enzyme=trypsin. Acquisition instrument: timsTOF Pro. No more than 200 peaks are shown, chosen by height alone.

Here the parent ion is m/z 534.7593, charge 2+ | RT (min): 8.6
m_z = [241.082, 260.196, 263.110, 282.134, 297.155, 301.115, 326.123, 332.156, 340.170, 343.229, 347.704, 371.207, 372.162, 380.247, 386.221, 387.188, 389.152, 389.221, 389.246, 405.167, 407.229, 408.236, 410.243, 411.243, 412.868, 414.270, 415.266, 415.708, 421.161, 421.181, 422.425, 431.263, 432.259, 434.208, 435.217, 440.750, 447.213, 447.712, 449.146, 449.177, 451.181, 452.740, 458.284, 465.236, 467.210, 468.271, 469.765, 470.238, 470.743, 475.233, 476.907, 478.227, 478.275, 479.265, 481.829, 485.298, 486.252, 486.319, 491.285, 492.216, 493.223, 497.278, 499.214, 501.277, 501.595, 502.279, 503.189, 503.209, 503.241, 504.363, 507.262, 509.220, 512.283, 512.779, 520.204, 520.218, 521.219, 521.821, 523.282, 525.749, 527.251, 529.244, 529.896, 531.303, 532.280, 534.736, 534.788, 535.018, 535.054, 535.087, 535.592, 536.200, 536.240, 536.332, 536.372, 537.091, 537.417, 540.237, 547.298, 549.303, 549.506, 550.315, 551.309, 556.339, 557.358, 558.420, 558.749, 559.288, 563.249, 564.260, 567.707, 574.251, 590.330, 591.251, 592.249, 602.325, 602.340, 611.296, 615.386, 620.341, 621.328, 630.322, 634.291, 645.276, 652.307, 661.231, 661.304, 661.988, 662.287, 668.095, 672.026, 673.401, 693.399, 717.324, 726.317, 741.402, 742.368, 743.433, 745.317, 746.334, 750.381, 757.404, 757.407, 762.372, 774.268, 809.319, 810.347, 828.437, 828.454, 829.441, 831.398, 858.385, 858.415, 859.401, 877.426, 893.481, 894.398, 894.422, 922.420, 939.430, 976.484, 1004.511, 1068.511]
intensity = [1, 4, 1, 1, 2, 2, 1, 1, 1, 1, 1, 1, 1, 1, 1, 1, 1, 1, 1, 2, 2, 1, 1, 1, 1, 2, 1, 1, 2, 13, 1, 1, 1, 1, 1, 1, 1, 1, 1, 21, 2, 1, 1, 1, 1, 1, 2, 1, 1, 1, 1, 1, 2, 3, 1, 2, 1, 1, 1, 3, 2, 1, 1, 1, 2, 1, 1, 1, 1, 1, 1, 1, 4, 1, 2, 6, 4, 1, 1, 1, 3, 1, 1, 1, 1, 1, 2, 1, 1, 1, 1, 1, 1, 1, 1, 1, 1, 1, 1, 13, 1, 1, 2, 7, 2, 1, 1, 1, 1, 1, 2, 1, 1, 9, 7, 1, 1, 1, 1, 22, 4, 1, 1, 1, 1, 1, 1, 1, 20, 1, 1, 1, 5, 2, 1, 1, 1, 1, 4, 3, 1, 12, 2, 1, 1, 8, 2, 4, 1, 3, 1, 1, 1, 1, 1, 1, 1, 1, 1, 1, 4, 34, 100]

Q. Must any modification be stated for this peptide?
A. Yes, cyclisation to pyroglutamate on the N-terminus and oxidation on M8.

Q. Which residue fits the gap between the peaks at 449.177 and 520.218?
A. The separation is 71.041, consistent with alanine (A) at residue mass 71.037.

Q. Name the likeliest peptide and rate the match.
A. (-17.03)-QEAHAAAM(+15.99)IK
Confidence in the match: very high

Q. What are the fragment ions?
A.
241.082 b2
260.196 y2
389.221 y3-H2O
405.167 b8(2+)
407.229 y3
408.236 y3 13C
414.270 y4-CH4SO
421.181 a4
449.177 b4
470.238 y9-H2O(2+)
470.743 y9-H2O(2+) 13C
478.275 y4
492.216 a5
503.189 b5-NH3
520.218 b5
521.219 b5 13C
525.749 parent-H2O(2+)
532.280 y5-NH3
549.303 y5
591.251 b6
620.341 y6
634.291 a7
662.287 b7
693.399 y7-CH4SO
757.404 y7
809.319 b8
828.437 y8
829.441 y8 13C
893.481 y9-CH4SO
922.420 b9
1068.511 parent

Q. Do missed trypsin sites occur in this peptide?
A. There are none.

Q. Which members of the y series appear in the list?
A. y2, y3, y4, y5, y6, y7 and y8.

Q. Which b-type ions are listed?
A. b2, b4, b5, b6, b7, b8 and b9.

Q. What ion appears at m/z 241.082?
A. The signal at m/z 241.082 corresponds to b2, namely the first 2 residues (QE), charge 1+.